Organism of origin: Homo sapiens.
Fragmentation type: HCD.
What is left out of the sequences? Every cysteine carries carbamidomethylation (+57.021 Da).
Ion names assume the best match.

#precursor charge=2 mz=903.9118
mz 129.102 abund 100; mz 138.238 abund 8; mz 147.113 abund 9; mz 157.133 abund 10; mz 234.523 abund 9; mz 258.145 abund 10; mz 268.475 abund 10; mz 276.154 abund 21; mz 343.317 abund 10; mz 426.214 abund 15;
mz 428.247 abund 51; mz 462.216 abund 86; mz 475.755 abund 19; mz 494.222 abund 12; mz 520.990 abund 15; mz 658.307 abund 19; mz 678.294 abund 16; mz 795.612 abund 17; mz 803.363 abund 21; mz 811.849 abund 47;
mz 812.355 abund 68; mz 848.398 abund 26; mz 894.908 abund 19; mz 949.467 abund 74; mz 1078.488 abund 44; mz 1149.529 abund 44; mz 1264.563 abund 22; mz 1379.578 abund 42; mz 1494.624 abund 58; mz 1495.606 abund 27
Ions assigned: y(1) (147.113); y(2) (276.154); y(4) (462.216); y(6) (678.294); y(8) (848.398); y(10) (1078.488); y(11) (1149.529); y(12) (1264.563); y(13) (1379.578); y(14) (1494.624); y(15)²⁺ (811.849); b(4) (428.247); b(6) (658.307); y(1)-H2O (129.102); y(2)-H2O (258.145); a(2) (157.133); prec-H2O²⁺ (894.908); y(15)²⁺+i (812.355)
Call: ALKDDDAETGLTDGEEK
Est. probability: 99%
Other contenders: none
Modifications: none | Elemental formula: C73H119N19O34 | Calculated mass: 1805.8167 Da | Share of listed intensity explained: 74% | Cleavages seen: 11 of 16 | Protein: Synaptotagmin-1 (SYT1, P21579)